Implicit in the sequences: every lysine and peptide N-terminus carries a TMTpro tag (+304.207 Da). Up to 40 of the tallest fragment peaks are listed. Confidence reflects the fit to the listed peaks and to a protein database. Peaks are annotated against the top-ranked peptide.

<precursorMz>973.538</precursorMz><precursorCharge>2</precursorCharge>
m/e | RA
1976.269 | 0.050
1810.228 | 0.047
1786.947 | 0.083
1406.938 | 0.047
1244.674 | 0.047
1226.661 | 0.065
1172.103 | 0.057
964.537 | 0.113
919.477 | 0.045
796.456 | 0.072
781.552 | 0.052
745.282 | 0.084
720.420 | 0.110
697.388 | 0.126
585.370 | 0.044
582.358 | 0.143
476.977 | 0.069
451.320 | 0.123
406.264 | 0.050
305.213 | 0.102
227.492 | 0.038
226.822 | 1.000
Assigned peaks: y1 (451.32); y2 (582.36); y3 (697.39); y4 (796.46); y7 (1226.66); b1 (406.26); b4 (720.42); b6 (964.54); whole tag (305.21)
Assignment: TLSNPFWVDMK
Match probability: 99%
Calculated monoisotopic mass: 1945.0629 Da | Explained intensity: 35% | Precursor neutral mass: 1945.061 Da

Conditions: The protease used was trypsin. Source instrument: Orbitrap Fusion Lumos.